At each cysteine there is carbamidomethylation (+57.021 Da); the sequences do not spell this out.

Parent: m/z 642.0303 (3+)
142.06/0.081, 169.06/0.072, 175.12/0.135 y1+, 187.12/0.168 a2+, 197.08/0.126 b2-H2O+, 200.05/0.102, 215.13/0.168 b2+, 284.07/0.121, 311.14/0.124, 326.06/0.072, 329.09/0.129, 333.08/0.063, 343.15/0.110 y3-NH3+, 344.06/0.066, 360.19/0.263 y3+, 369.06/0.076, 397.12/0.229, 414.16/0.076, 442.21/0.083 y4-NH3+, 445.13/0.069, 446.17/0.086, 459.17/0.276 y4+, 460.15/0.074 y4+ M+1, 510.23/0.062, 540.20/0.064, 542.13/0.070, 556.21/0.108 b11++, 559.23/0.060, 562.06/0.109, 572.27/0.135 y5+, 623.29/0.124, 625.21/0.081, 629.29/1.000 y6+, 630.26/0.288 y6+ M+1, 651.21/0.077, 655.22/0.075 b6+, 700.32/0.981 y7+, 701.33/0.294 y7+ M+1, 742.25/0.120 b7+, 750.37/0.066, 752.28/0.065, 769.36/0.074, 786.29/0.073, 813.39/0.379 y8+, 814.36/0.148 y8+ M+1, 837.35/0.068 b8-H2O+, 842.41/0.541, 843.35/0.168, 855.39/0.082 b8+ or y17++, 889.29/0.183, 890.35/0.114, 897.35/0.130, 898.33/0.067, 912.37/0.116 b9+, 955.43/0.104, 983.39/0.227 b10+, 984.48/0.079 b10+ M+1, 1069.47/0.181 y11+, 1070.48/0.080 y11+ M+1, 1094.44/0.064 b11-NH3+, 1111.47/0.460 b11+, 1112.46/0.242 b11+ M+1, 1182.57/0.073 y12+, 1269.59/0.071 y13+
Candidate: LTFVGHSLGAQIAGLVGQR
P(correct): 99%
Other possibilities: n/a
PTMs: none
Elemental formula: C86H142N26O24
Precursor mass error: +0.0 ppm
Bonds covered: 13 of 18
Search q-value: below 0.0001
Protein: Lipase (Tery_3878, Q10XV8)
Residues: 318-336
Organism: Trichodesmium erythraeum
Order not fixed by the main ion series: L1-T2, F3-H6, G17-Q18

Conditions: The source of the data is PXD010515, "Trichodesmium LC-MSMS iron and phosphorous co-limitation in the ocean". The origin of the sample is Trichodesmium erythraeum IMS101. Digestion enzyme: trypsin. Mass spectrometer: Orbitrap Fusion. Fragment masses are of low resolution, good to about 0.5 m/z.